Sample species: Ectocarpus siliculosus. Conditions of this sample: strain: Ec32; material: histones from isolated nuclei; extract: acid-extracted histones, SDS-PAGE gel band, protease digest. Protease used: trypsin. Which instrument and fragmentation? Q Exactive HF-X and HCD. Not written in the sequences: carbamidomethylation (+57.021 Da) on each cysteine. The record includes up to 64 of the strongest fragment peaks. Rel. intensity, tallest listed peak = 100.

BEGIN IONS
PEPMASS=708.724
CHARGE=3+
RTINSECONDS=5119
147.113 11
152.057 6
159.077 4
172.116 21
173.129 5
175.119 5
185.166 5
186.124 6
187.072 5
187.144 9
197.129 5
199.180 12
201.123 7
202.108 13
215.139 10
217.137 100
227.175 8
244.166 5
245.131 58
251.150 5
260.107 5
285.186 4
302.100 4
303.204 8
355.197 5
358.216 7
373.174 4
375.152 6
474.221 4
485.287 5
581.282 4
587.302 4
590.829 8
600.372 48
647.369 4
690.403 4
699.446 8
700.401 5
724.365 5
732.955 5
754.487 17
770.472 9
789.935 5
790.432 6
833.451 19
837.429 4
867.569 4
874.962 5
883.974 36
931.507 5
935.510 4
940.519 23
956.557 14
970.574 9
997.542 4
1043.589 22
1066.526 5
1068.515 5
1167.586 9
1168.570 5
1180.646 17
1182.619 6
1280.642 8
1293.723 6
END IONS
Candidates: {"MLITSADVLHSWAVPSLGVK": "99%"}
Modified residues: none; Chemical formula: C97H158N24O27S; Monoisotopic mass: 2123.1449 Da; Intensity explained: 72%; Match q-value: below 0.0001; Protein's organism: Ectocarpus siliculosus; Measured neutral mass: 2123.150 Da
Peaks accounted for: y1 = 147.113; internal-SA = 159.077; internal-SL-CO = 173.129; internal-AD = 187.072; internal-IT-CO = 187.144; internal-VP = 197.129; internal-LI-CO = 199.180; internal-SL = 201.123; internal-IT = 215.139; a2 = 217.137; internal-LI = 227.175; b2 = 245.131; internal-LH = 251.150; y3 = 303.204; internal-AVPS = 355.197; b3 = 358.216; internal-SADV = 373.174; internal-TSAD = 375.152; y11++ = 590.829; y6 = 600.372; y12++ = 647.369; y7 = 699.446; y8 = 770.472; y15++ = 789.935; y15++ isotope = 790.432; y16++ = 833.451; y17-H2O++ = 874.962; y17++ = 883.974; y18-H2O++ = 931.507; y18++ = 940.519; y9 = 956.557; y10 = 1043.589; y11 = 1180.646; y12 = 1293.723